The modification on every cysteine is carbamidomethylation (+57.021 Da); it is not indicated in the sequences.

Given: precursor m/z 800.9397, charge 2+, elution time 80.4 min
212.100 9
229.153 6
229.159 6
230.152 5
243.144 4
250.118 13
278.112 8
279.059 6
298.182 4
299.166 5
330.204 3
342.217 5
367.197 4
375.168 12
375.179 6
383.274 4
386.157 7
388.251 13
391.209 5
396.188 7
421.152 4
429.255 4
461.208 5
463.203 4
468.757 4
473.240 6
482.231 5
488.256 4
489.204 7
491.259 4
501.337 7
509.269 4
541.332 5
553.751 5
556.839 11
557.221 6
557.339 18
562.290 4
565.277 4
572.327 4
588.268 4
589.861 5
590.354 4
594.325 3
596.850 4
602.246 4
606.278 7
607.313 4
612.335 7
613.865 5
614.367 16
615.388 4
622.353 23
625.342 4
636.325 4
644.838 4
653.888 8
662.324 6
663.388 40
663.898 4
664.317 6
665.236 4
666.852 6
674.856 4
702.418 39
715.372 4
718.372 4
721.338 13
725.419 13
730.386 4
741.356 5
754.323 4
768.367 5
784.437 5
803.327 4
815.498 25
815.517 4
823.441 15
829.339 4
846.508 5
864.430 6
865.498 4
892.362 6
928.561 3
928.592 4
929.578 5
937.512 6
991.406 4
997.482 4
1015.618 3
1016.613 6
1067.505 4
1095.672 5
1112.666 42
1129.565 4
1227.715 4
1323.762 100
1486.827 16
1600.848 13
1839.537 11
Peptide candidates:
#1 NYPNPSIISNIIQK (0.99)
Modified residues: none | Elemental formula: C72H117N19O22 | Monoisotopic mass: 1599.8621 Da | Intensity explained: 43% | Protein: Small ribosomal subunit protein uS3m (var1, P21547) | Taxon: Schizosaccharomyces pombe | Residues whose order the peaks leave open: I12-K14
Identified fragments: 1323.762 -> y12 | 1112.666 -> y10 | 702.418 -> y6 | 815.498 -> y7 | 622.353 -> internal-PNPSII | 1486.827 -> y13 | 250.118 -> a2 | 388.251 -> y3 | 375.168 -> b3 | 556.839 -> y10^2 | 278.112 -> b2 | 489.204 -> b4 | 501.337 -> y4 | 396.188 -> internal-PNPS | 612.335 -> internal-PSIISN | 613.865 -> y11^2 | 768.367 -> b7-H2O | 509.269 -> internal-PNPSI | 928.592 -> y8 | 615.388 -> y5 | 1015.618 -> y9

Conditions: Sample species: Schizosaccharomyces pombe 927. Conditions of this sample: material: mitochondria; extract: anti-cMyc immunoprecipitate. Proteolysis: trypsin. What were the spectra measured on? timsTOF Pro.